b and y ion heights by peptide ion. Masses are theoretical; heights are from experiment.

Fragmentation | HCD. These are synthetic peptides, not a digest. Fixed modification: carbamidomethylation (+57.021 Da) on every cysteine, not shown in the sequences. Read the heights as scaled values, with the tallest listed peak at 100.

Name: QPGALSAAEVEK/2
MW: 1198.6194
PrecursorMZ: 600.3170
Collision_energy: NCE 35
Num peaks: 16
147.113 75 y1
226.119 84 b2
276.155 24 y2
283.140 37 b3
354.177 32 b4
375.224 22 y3
504.266 14 y4
536.288 100 y11^2+
554.293 6 b6
575.304 21 y5
625.330 8 b7
646.341 32 y6
733.373 94 y7
846.457 60 y8
917.494 31 y9
974.515 37 y10

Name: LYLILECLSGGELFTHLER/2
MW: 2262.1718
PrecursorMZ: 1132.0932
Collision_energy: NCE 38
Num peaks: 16
175.119 30 y1
277.155 100 b2
304.162 5 y2
390.239 66 b3
417.246 7 y3
503.323 15 b4
554.305 14 y4
655.352 4 y5
802.421 4 y6
915.505 13 y7
1101.569 6 y9
1158.590 31 y10
1245.622 47 y11
1358.706 13 y12
1518.737 15 y13
1647.780 7 y14

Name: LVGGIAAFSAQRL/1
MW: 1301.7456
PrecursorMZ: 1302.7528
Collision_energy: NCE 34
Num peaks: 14
288.203 3 y2
327.203 6 b4
416.262 2 y3
440.287 2 b5
487.299 4 y4
511.324 4 b6
574.331 4 y5
582.361 4 b7
721.399 2 y6
729.429 3 b8
792.436 3 y7
863.473 3 y8
1171.658 10 b12
1189.669 100 y12

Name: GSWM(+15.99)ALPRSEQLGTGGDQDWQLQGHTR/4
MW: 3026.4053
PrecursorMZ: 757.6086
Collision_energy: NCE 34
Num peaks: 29
145.061 6 b2
175.119 35 y1
207.116 4 y3^2+
276.167 25 y2
299.656 4 y5^2+
331.140 13 b3
356.198 6 y6^2+
413.226 18 y3
470.247 77 y4
478.175 4 b4
513.267 14 y8^2+
549.213 6 b5
570.781 5 y9^2+
598.306 95 y5
634.810 8 y10^2+
662.297 11 b6
692.324 4 y11^2+
711.390 100 y6
720.834 4 y12^2+
749.345 25 y13^2+
789.379 15 y21^3+
799.869 7 y14^2+
828.380 16 y15^2+
839.448 56 y7
850.753 5 y23^3+
884.922 11 y16^2+
1025.528 26 y8
1140.554 18 y9
1268.613 6 y10

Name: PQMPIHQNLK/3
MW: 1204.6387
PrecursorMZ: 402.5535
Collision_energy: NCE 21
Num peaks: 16
147.113 64 y1
226.119 50 b2
260.197 7 y2
320.182 44 y5^2+
352.681 28 b6^2+
357.159 33 b3
425.251 44 y7^2+
454.212 11 b4
473.732 68 b8^2+
490.771 100 y8^2+
502.298 38 y4
530.274 26 b9^2+
554.800 54 y9^2+
567.296 30 b5
639.357 51 y5
849.494 39 y7

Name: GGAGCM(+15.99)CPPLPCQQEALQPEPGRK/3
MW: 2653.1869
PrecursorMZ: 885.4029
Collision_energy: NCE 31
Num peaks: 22
147.113 2 y1
186.087 3 b3
243.109 3 b4
342.195 5 y6^2+
403.139 6 b5
457.288 37 y4
550.175 6 b6
586.331 3 y5
683.383 80 y6
710.206 12 b7
807.258 5 b8
811.442 20 y7
819.407 46 y14^2+
875.949 4 y15^2+
924.526 20 y8
973.002 100 y17^2+
995.563 12 y9
1017.395 31 b10
1053.017 7 y18^2+
1124.606 9 y10
1252.664 5 y11
1637.806 10 y14

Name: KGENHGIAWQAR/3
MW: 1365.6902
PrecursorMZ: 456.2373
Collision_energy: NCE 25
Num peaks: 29
175.119 7 y1
187.611 1 y3^2+
246.156 7 y2
280.651 8 y4^2+
283.638 26 b5^2+
312.148 60 b6^2+
315.166 1 b3
316.169 7 y5^2+
368.690 56 b7^2+
372.711 2 y6^2+
374.215 25 y3
401.222 3 y7^2+
404.209 38 b8^2+
429.209 3 b4
469.751 8 y8^2+
497.249 6 b9^2+
526.773 7 y9^2+
560.294 48 y4
566.268 10 b5
591.294 4 y10^2+
596.797 2 b11^2+
619.805 85 y11^2+
623.290 18 b6
631.331 100 y5
736.374 3 b7
744.415 15 y6
801.437 20 y7
807.411 4 b8
993.490 1 b9

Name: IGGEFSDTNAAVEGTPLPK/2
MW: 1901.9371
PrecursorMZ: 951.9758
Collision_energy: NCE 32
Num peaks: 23
147.113 9 y1
171.113 12 b2
228.134 20 b3
244.166 100 y2
357.177 24 b4
357.250 4 y3
454.302 72 y4
504.245 5 b5
555.350 9 y5
612.372 28 y6
706.304 3 b7
741.414 36 y7
840.483 25 y8
911.520 34 y9
921.395 2 b9
982.557 24 y10
992.432 4 b10
1063.469 3 b11
1096.600 20 y11
1197.647 19 y12
1312.674 18 y13
1399.706 29 y14
1546.775 11 y15

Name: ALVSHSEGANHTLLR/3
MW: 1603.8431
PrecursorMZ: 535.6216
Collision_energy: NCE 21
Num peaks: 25
175.119 4 y1
185.128 30 b2
284.197 13 b3
320.200 10 y5^2+
371.229 5 b4
377.222 5 y6^2+
401.287 5 y3
483.736 2 b10^2+
502.335 14 y4
505.773 5 y9^2+
508.288 7 b5
549.289 30 y10^2+
552.265 17 b11^2+
602.789 10 b12^2+
617.818 36 y11^2+
639.394 4 y5
659.331 3 b13^2+
661.334 96 y12^2+
710.868 100 y13^2+
715.873 5 b14^2+
724.362 5 b7
753.437 2 y6
767.410 2 y14^2+
852.421 3 b9
966.464 4 b10